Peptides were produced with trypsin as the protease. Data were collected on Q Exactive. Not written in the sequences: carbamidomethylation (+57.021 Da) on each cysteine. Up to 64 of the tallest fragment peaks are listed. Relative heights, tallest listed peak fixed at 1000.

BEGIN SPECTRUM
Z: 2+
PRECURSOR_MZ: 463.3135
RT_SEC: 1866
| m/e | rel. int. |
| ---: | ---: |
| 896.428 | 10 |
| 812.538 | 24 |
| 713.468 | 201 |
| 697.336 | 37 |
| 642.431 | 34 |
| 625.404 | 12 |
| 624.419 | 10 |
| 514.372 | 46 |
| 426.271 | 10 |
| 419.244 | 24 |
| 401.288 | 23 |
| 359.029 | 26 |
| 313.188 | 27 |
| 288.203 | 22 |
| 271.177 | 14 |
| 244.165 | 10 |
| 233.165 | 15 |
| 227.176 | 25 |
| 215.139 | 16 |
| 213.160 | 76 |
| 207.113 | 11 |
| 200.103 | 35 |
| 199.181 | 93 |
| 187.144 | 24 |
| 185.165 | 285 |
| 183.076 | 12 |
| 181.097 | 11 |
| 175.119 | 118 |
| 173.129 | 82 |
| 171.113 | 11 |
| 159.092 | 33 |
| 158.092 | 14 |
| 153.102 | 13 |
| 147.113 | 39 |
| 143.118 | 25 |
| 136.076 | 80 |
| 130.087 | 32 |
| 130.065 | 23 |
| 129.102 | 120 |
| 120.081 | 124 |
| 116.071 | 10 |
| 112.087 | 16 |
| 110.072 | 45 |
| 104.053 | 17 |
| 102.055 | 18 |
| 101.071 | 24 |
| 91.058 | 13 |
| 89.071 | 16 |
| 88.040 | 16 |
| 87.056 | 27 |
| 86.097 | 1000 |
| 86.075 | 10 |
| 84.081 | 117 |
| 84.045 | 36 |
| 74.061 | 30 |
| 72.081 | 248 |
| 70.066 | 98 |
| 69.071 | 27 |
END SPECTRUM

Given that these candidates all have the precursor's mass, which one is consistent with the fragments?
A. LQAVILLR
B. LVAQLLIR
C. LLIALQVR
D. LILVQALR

Best fit: B
The counts of b and y ions that match are 6 for A, 8 for B, 3 for C and 4 for D.

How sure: 0.99
Assigned peaks: {"72.08": "V immonium", "84.05": "Q-17 immonium", "86.10": "L/I immonium", "101.07": "Q immonium", "112.09": "R-17 immonium", "143.12": "internal VA-28", "158.09": "y(1)-17", "171.11": "internal VA", "175.12": "y(1)", "185.17": "a(2)", "199.18": "internal LL-28", "200.10": "internal AQ", "213.16": "b(2)", "227.18": "internal LL", "271.18": "y(2)-17", "288.20": "y(2)", "313.19": "internal AQL", "401.29": "y(3)", "426.27": "internal AQLL", "514.37": "y(4)", "625.40": "y(5)-17", "642.43": "y(5)", "713.47": "y(6)", "812.54": "y(7)"}